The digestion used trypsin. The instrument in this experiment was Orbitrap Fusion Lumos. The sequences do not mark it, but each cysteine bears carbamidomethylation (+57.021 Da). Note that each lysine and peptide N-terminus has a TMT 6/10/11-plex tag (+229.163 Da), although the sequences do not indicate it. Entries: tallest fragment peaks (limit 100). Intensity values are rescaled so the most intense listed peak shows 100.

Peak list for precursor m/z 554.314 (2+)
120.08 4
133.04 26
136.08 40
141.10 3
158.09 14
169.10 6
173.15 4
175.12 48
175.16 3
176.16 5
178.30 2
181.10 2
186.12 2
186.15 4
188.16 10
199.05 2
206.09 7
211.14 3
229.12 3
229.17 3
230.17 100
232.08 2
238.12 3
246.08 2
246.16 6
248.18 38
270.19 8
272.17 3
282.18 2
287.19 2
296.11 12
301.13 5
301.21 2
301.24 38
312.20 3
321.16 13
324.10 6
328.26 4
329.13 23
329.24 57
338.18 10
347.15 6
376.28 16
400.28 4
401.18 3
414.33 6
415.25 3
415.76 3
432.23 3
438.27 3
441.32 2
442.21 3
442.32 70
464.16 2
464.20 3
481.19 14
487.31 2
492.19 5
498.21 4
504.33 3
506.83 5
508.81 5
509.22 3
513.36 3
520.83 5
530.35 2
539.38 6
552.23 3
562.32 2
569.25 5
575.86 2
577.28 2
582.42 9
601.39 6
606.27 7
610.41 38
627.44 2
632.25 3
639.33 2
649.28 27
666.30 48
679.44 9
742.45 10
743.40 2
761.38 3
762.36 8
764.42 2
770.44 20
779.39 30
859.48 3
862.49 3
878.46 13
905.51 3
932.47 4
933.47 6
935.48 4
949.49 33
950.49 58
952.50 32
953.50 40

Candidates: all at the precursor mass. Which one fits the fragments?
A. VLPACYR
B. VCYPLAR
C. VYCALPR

Final answer: A, VLPACYR. b and y ion matches: 11 for A, 4 for B and 4 for C.

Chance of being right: 99%
Identified fragments:
175.12: y1
338.18: y2
498.21: y3
569.25: y4
666.30: y5
779.39: y6
329.24: b1
442.32: b2
539.38: b3
610.41: b4
770.44: b5
158.09: y1-NH3
321.16: y2-NH3
481.19: y3-NH3
552.23: y4-NH3
649.28: y5-NH3
762.36: y6-NH3
301.24: a1
414.33: a2
582.42: a4
742.45: a5
141.10: PA-CO internal
169.10: PA internal
211.14: LP internal
232.08: AC internal
282.18: LPA internal
296.11: CY-CO internal
324.10: CY internal
329.13: PAC internal
442.21: LPAC internal
492.19: PACY internal
133.04: immonium C(cam)
136.08: immonium Y
230.17: intact tag